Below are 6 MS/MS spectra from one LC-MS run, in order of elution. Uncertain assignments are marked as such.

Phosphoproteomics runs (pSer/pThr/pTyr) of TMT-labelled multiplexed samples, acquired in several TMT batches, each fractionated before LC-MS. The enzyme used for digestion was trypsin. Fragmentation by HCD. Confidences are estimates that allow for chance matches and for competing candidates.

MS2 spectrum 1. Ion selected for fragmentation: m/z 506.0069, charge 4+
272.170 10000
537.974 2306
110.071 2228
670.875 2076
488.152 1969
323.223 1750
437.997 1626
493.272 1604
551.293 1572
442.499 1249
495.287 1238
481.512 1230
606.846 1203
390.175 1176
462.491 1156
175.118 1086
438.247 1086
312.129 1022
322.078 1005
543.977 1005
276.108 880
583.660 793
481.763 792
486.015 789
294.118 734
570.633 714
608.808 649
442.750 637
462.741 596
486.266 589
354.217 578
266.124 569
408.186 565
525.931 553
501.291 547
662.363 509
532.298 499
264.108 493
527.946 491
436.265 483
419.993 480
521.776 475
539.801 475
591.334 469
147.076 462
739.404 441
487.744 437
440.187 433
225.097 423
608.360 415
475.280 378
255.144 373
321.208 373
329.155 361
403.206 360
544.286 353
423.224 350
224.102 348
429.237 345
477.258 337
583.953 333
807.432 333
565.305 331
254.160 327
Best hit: [TMTpro]-SSHQTELEVPRT[Phospho]PR (prob. 98%)
PTMs: a TMTpro tag on the N-terminus and phosphorylation on T12
Formula: C76[13C]7H139N24[15N]2O30P
Explained intensity: 34%
Explained peaks: {"Imm-H": 110.07, "y(1)": 175.12, "y(2)-H2O": 254.16, "y(2)-NH3": 255.14, "y(2)": 272.17, "y(6)-H3PO4^2+": 354.22, "y(6)^2+": 403.21, "b(5)^2+": 423.22, "y(8)-H3PO4^2+": 475.28, "prec-H3PO4^4+": 481.51, "prec-H3PO4^4+ M+1": 481.76, "b(6)^2+": 487.74, "y(9)-H3PO4^2+": 539.80, "b(7)^2+": 544.29, "b(12)^3+": 583.95, "y(5)-H3PO4": 608.36, "b(8)^2+": 608.81}

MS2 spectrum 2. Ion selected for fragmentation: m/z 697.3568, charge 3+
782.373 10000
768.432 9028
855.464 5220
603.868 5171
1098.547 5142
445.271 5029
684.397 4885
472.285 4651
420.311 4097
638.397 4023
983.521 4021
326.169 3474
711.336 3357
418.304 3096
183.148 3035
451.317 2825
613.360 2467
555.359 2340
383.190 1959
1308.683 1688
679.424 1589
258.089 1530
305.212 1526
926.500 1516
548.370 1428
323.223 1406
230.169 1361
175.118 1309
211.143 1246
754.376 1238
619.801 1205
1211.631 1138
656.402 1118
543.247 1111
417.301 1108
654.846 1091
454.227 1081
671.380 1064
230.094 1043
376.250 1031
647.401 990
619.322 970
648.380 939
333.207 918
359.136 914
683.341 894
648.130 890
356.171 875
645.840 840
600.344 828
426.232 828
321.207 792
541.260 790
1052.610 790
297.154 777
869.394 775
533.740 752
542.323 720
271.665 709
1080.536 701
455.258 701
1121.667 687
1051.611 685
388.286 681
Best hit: [TMTpro]-AS[Phospho]PAAPLDGASPAQPSIR (prob. 99%)
PTMs: a TMTpro tag on the N-terminus and phosphorylation on S2
Formula: C81[13C]7H146N23[15N]2O31P
Explained intensity: 65%
Explained peaks: {"y(1)": 175.12, "internal-PL-CO": 183.15, "internal-PL": 211.14, "internal-PAQ": 297.15, "whole tag": 305.21, "internal-PLD": 326.17, "b(1)": 376.25, "internal-PLDG": 383.19, "internal-QPSI": 426.23, "b(2)-H3PO4": 445.27, "internal-PLDGA": 454.23, "y(4)-NH3": 455.26, "y(4)": 472.29, "y(11)-NH3^2+": 541.26, "b(3)-H3PO4": 542.32, "b(2)": 543.25, "y(5)": 600.34, "b(4)-H3PO4": 613.36, "y(13)-H2O^2+": 645.84, "y(13)^2+": 654.85, "y(6)": 671.38, "a(4)": 683.34, "b(5)-H3PO4": 684.40, "b(4)": 711.34, "a(5)": 754.38, "y(7)": 768.43, "b(5)": 782.37, "y(8)": 855.46, "y(9)": 926.50, "y(10)": 983.52, "y(11)-H2O": 1080.54, "y(11)": 1098.55, "y(12)": 1211.63, "y(13)": 1308.68}

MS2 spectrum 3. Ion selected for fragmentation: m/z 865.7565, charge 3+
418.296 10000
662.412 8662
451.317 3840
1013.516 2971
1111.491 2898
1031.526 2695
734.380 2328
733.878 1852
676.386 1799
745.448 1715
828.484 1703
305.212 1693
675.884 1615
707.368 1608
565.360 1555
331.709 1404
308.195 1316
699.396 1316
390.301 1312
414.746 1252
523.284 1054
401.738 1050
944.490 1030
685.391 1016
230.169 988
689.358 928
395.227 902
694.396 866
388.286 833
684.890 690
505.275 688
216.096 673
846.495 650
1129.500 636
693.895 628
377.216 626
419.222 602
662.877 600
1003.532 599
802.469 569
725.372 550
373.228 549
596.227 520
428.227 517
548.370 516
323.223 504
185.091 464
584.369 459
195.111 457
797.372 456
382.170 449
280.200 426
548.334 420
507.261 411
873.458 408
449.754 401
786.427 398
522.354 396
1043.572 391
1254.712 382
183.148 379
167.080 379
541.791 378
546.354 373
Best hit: [TMTpro]-LPS[Phospho]DSSASPPLSQTT[Phospho]PNK[TMTpro] (prob. 95%)
PTMs: a TMTpro tag on the N-terminus, phosphorylation on S3, phosphorylation on T15 and a TMTpro tag on K18
Formula: C93[13C]14H179N23[15N]4O42P2
Explained intensity: 65%
Explained peaks: {"internal-SP-H2O": 167.08, "internal-SP": 185.09, "internal-PP": 195.11, "internal-SQ": 216.10, "whole tag": 305.21, "internal-PPL": 308.20, "y(3)^2+": 331.71, "y(4)-H3PO4^2+": 373.23, "a(1)": 390.30, "internal-SPPL": 395.23, "b(1)": 418.30, "y(1)": 451.32, "internal-PPLSQ": 523.28, "y(2)-NH3": 548.33, "y(2)": 565.36, "b(3)-H3PO4": 584.37, "y(3)": 662.41, "y(10)-H3PO4^2+": 684.89, "y(10)-H3PO4^2+ M+1": 685.39, "b(4)-H3PO4": 699.40, "y(10)^2+": 733.88, "y(10)^2+ M+1": 734.38, "y(4)-H3PO4": 745.45, "b(5)-H3PO4": 786.43, "b(4)": 797.37, "y(5)-H3PO4": 846.50, "b(6)-H3PO4": 873.46, "b(8)-H3PO4": 1031.53, "b(8)-H2O": 1111.49, "b(8)": 1129.50}

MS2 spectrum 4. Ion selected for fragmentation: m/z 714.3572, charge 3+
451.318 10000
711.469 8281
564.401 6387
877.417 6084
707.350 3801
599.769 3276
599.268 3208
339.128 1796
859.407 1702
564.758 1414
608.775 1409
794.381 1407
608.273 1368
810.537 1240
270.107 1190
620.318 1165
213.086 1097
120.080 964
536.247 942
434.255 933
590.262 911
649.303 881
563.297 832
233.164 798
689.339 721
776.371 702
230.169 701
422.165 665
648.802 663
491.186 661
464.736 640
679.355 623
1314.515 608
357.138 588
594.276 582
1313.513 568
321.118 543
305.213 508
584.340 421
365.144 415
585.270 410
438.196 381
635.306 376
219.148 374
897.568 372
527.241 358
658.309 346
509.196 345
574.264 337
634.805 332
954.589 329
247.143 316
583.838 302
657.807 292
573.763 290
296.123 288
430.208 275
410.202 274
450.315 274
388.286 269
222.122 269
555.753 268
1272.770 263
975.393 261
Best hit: [TMTpro]-EEGSST[Phospho]PDGSVFIK[TMTpro] (prob. 98%)
PTMs: a TMTpro tag on the N-terminus, phosphorylation on T6 and a TMTpro tag on K14
Formula: C78[13C]14H148N17[15N]4O34P
Explained intensity: 64%
Explained peaks: {"Imm-F": 120.08, "internal-PD": 213.09, "internal-VF-CO": 219.15, "internal-VF": 247.14, "internal-PDG": 270.11, "whole tag": 305.21, "internal-PDGS": 357.14, "b(1)": 434.26, "y(1)": 451.32, "b(2)": 563.30, "y(2)": 564.40, "y(8)^2+": 583.84, "y(8)^2+ M+1": 584.34, "b(3)": 620.32, "a(4)": 679.36, "b(4)-H2O": 689.34, "b(4)": 707.35, "y(3)": 711.47, "b(5)-H2O": 776.37, "b(5)": 794.38, "y(4)": 810.54, "b(6)-H3PO4": 877.42, "y(5)": 897.57, "y(6)": 954.59, "b(6)": 975.39, "b(10)-H2O": 1313.51, "b(10)-H2O M+1": 1314.52}

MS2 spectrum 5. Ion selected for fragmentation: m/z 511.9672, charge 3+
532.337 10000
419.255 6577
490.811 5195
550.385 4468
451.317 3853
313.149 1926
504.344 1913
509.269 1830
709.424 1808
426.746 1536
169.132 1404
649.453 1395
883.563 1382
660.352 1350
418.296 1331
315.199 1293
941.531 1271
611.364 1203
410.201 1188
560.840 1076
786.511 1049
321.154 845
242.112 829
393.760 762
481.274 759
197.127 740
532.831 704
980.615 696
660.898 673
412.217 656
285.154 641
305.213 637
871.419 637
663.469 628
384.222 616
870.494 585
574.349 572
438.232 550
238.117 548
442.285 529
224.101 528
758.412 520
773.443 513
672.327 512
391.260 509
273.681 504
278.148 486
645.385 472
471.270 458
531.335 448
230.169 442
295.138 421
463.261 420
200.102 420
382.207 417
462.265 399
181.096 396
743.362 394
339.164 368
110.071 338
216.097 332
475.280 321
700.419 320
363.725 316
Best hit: [TMTpro]-ST[Phospho]VAQLVK[TMTpro] (prob. 50%); else [TMTpro]-S[Phospho]TVAQLVK[TMTpro] (prob. 40%); else [TMTpro]-LGS[Phospho]TQIVK[TMTpro] (prob. 5%)
Explained peaks for the first candidate: {"whole tag": 305.21, "y(1)": 451.32, "b(2)-H3PO4": 475.28, "y(2)": 550.39, "b(3)-H3PO4": 574.35, "b(4)-H3PO4": 645.39, "y(3)": 663.47, "b(3)": 672.33, "b(4)": 743.36, "b(5)-H3PO4": 773.44, "b(5)": 871.42}

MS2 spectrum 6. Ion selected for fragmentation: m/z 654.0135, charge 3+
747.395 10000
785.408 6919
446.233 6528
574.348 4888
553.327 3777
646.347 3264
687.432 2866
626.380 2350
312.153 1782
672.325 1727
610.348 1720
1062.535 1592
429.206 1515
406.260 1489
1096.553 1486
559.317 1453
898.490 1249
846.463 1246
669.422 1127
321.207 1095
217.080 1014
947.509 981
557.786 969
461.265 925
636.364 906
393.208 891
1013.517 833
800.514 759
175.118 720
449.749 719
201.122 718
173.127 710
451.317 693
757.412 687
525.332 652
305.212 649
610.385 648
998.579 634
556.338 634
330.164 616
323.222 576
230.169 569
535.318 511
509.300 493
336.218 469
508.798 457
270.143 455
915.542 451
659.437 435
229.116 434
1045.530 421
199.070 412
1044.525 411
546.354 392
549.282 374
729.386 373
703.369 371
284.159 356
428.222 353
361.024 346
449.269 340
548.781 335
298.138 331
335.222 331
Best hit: [TMTpro]-SS[Phospho]LLLDTVTSIPSSR (prob. 65%); else [TMTpro]-S[Phospho]SLLLDTVTSIPSSR (prob. 30%)
Explained peaks for the first candidate: {"internal-TV-CO": 173.13, "y(1)": 175.12, "internal-DT-H2O": 199.07, "internal-TV": 201.12, "internal-DT": 217.08, "internal-LD": 229.12, "whole tag": 305.21, "internal-LDT-H2O": 312.15, "internal-LDT": 330.16, "y(4)-H2O": 428.22, "y(4)-NH3": 429.21, "y(4)": 446.23, "b(2)-H3PO4": 461.27, "y(5)": 559.32, "b(3)-H3PO4": 574.35, "y(6)": 646.35, "b(3)": 672.33, "b(4)-H3PO4": 687.43, "y(7)-H2O": 729.39, "y(7)": 747.40, "a(4)": 757.41, "b(4)": 785.41, "b(5)-H3PO4": 800.51, "y(8)": 846.46, "b(5)": 898.49, "b(6)-H3PO4": 915.54, "y(9)": 947.51, "b(6)": 1013.52, "y(10)-H2O": 1044.53, "y(10)-H2O M+1": 1045.53, "y(10)": 1062.54, "b(7)-H2O": 1096.55}